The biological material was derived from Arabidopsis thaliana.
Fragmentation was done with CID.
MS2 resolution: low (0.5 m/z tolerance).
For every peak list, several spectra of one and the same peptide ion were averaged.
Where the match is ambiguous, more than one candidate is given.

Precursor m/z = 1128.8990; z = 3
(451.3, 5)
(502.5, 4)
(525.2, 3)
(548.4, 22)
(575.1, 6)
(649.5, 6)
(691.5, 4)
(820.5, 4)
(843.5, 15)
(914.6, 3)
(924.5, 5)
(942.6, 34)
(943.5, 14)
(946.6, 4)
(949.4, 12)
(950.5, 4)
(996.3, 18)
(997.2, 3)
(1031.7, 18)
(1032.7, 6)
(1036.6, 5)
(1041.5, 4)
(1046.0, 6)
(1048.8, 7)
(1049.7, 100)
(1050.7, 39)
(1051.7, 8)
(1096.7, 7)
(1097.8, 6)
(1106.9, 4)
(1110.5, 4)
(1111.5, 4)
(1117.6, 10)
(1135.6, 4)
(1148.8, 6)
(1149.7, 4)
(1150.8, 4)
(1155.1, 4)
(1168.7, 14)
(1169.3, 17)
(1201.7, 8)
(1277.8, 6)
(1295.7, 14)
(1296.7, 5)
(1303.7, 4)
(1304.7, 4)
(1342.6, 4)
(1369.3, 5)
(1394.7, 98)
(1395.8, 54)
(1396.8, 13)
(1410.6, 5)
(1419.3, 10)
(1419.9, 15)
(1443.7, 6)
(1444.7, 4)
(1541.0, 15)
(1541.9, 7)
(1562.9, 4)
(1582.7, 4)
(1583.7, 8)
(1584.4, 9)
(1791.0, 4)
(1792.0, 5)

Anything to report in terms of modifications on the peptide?
Yes. Modification list: an iTRAQ 8-plex tag on the N-terminus, carbamidomethylation on C9 and an iTRAQ 8-plex tag on K26.

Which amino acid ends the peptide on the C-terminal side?
It is lysine (K).

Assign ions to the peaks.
[(451.3, "y_1"), (548.4, "y_2"), (649.5, "y_3"), (1049.7, "y_7"), (1148.8, "y_8"), (1277.8, "y_9"), (996.3, "y_16 2+"), (691.5, "b_4"), (820.5, "b_5"), (949.4, "b_6"), (1135.6, "b_8"), (1295.7, "b_9"), (1394.7, "b_10"), (1562.9, "b_12"), (1791.0, "b_14"), (946.6, "b_15 2+"), (1168.7, "b_19 2+"), (1419.3, "b_24 2+"), (1117.6, "b_8-H2O"), (950.5, "b_6 iso1"), (1050.7, "y_7 iso1"), (1149.7, "y_8 iso1"), (1296.7, "b_9 iso1"), (1395.8, "b_10 iso1"), (1792.0, "b_14 iso1")]

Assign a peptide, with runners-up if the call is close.
#1 [+304.2054]-SAEVEESVC[+57.0215]VPAEVTSEEVPSSETPK[+304.2054] [0.99]

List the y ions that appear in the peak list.
y1, y2, y3, y7, y8, y9 and y16.

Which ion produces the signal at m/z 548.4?
The ion y_2 accounts for m/z 548.4: the last 2 residues (PK), charge 1+.

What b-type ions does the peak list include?
b4, b5, b6, b8, b9, b10, b12, b14, b15, b19 and b24.